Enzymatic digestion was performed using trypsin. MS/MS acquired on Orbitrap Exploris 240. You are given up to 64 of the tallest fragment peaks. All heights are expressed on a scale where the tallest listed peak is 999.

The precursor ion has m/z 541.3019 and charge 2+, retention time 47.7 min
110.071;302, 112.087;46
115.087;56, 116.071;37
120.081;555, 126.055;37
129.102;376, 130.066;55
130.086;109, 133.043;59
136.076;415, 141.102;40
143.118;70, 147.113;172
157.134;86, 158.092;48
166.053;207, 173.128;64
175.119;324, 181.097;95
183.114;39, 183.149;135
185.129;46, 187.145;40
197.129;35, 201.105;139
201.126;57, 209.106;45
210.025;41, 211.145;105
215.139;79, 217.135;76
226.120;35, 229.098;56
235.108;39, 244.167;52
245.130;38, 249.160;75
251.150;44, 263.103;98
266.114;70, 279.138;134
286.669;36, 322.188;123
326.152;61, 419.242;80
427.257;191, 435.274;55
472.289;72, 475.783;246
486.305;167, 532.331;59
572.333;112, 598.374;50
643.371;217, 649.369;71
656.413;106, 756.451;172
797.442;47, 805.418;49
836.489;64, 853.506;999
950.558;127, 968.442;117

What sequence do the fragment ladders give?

The precursor's neutral mass is 1080.589 Da, given m/z 541.3019 and charge 2+.

y ions in order from the C-terminus, measured from water plus a proton (19.018):
y1 175.119: +156.101 = R
y2 322.188: +147.069 = F
y3 435.274: +113.086 = L/I
y4 572.333: +137.059 = H
y5 643.371: +71.038 = A
y6 756.451: +113.080 = L/I
y7 853.506: +97.055 = P
y8 950.558: +97.052 = P
End of the y ladder to MH+: 131.04 = M

b-ion series, N-terminus onward, starting at 1.007 (a proton):
b2 229.098: +228.091 = possibly M + P, or N + N (order not shown)
b3 326.152: +97.054 = P

MPPLAHIFR is the matched peptide, and its calculated mass is 1080.590 Da. Note that the steps do not separate L from I.

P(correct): 0.99
Ions assigned: y7 = 853.506, imm(F) = 120.081, y1 = 175.119, imm(H) = 110.071, y8++ = 475.783, y5 = 643.371, y7++ = 427.257, y6 = 756.451, a2 = 201.105, int PL-CO = 183.149, y8 = 950.558, y2 = 322.188, y4 = 572.333, int PL = 211.145, int LA-CO = 157.134, int PLAH = 419.242, b3 = 326.152, b2 = 229.098, y3 = 435.274, y1-NH3 = 158.092, imm(R-NH3) = 112.087, int LA = 185.129, int AH = 209.106, int HI = 251.150, y4++ = 286.669